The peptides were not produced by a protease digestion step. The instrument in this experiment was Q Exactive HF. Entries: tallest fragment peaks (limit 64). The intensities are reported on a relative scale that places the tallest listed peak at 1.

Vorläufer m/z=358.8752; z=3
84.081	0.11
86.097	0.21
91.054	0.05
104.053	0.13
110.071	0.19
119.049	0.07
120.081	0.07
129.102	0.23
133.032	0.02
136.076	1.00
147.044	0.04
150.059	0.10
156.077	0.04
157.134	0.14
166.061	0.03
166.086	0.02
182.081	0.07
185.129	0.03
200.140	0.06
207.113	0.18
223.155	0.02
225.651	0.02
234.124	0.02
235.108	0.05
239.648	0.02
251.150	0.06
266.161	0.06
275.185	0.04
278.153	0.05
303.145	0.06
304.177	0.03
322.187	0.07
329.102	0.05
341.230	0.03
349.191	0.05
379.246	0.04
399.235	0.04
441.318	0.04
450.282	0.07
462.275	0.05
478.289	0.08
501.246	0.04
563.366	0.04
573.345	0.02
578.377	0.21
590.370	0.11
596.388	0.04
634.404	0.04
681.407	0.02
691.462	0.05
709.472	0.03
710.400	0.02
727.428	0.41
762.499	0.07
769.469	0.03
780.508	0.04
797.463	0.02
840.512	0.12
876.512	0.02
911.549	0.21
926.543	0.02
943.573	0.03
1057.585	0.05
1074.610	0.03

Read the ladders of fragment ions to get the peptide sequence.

The neutral mass is 1073.604 Da for the 3+ precursor at m/z 358.8752.

With water plus a proton (19.018) as the starting point, the y ladder from the C-terminus reads:
y1 150.059: +131.041 = M
y2 278.153: +128.094 = K
y3 349.191: +71.038 = A
y4 462.275: +113.084 = L/I
y5 590.370: +128.095 = K
y6 727.428: +137.058 = H
y7 840.512: +113.084 = L/I
y8 911.549: +71.037 = A
Subtracting the last y ion from MH+: 163.06 = Y

From a start of one proton (1.007), the b ions read from the N-terminal end:
b2 235.108: +234.101 = a gap that fits A + Y, or F + S, or H + P (order open)
b(n) 797.463: +562.355 = a gap, not read here
Difference between MH+ less water and the last b ion: 259.14 = a gap that fits K + M (order open)

The matched peptide is YAIHKIAKM, calculated mass 1073.606 Da. Caveat: nothing in these steps tells L from I.

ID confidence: 0.99
Fragment ions:
ion	m/z
immonium K-NH3	84.081
immonium L/I	86.097
immonium M	104.053
immonium H	110.071
immonium Y	136.076
y1	150.059
internal AI-CO	157.134
internal AI	185.129
internal AK	200.140
a2	207.113
internal IH-CO	223.155
b4-H2O++	234.124
b2	235.108
internal IH	251.150
internal HK	266.161
y2	278.153
internal AIH	322.187
y3	349.191
internal IHK	379.246
b7++	399.235
internal KIAK	441.318
internal AIHK	450.282
y4	462.275
y5-NH3	573.345
y5	590.370
y6-NH3	710.400
y6	727.428
a7	769.469
b7	797.463
y7	840.512
y8	911.549
precursor	1074.610